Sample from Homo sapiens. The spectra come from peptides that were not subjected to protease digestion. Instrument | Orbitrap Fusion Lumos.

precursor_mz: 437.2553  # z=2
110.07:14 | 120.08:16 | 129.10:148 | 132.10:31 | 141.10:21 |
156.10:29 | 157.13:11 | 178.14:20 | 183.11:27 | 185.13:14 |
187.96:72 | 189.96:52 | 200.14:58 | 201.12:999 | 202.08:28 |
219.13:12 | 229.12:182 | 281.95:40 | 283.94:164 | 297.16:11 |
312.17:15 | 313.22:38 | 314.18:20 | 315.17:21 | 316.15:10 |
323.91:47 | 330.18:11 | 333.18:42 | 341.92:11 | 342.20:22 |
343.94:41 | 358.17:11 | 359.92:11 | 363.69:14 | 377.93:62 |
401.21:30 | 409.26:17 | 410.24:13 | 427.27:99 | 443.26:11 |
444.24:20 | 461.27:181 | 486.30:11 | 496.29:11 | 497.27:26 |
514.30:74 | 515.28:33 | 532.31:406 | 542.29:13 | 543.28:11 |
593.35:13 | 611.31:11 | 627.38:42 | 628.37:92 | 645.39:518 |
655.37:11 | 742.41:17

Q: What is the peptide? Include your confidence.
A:
1. DIIAKNSL (firm)

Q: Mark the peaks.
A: a(2) (201.12), y(6) (645.39), y(5) (532.31), b(2) (229.12), y(4) (461.27), internal-IAKN (427.27), y(6)-17 (628.37), y(5)-18 (514.30), internal-AK (200.14), y(3) (333.18), y(6)-18 (627.38), internal-IAK (313.22), y(5)-17 (515.28), y(1) (132.10), internal-AKNS (401.21), internal-NS (202.08), b(3) (342.20), y(3)-18 (315.17), y(4)-17 (444.24), internal-AKN (314.18), b(7) (742.41), internal-KNS-18 (312.17), internal-IA (185.13), y(2) (219.13), b(6) (655.37), y(4)-18 (443.26), internal-IA-28 (157.13), internal-KNS (330.18), y(3)-17 (316.15)

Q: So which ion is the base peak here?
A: m/z 201.12: a(2), the first 2 residues (DI), charge 1+, minus CO.

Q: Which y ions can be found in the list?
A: y1, y2, y3, y4, y5 and y6.